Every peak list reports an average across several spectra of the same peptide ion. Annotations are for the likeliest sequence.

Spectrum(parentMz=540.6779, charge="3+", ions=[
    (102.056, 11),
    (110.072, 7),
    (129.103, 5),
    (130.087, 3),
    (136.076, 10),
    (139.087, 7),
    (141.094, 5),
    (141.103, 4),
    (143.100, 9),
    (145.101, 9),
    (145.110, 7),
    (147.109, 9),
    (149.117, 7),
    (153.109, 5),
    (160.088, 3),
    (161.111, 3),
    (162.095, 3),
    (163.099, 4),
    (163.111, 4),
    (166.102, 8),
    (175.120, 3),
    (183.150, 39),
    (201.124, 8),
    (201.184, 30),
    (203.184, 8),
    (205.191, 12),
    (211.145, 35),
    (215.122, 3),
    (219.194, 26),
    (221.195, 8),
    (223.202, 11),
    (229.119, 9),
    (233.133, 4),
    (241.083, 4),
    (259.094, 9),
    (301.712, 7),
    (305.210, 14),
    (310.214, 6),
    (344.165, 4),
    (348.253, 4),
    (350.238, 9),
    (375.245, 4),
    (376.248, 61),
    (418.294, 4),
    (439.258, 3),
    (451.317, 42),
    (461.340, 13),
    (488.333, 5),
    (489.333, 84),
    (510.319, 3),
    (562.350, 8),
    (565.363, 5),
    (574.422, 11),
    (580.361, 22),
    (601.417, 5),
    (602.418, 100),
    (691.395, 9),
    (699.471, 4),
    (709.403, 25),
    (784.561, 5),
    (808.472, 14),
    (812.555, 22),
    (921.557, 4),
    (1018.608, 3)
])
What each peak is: y1 = 451.32; y2 = 580.36; y3 = 709.40; y4 = 808.47; y5 = 921.56; y6 = 1018.61; b1 = 376.25; b2 = 489.33; b3 = 602.42; b4 = 699.47; b5 = 812.56; y2-H2O = 562.35; y3-H2O = 691.40; a1 = 348.25; a2 = 461.34; a3 = 574.42; a5 = 784.56; internal-LP-CO = 183.15; internal-VE-CO = 201.12; internal-LP = 211.15; internal-VE = 229.12; internal-EE-H2O = 241.08; internal-EE = 259.09; internal-PLV = 310.21; internal-PLVE = 439.26; imm E = 102.06; intact tag = 305.21
Sequence: (+304.21)-ALLPLVEEK(+304.21) (99%)
PTMs: an iTRAQ 8-plex tag on the N-terminus and an iTRAQ 8-plex tag on K9 | Share of listed intensity explained: 68% | Bond coverage: 8 of 8 | Source protein: Pyruvate dehydrogenase [ubiquinone] (poxB, P07003) | Location: 318-326

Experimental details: The sample originates from Escherichia coli. The method of fragmentation was HCD.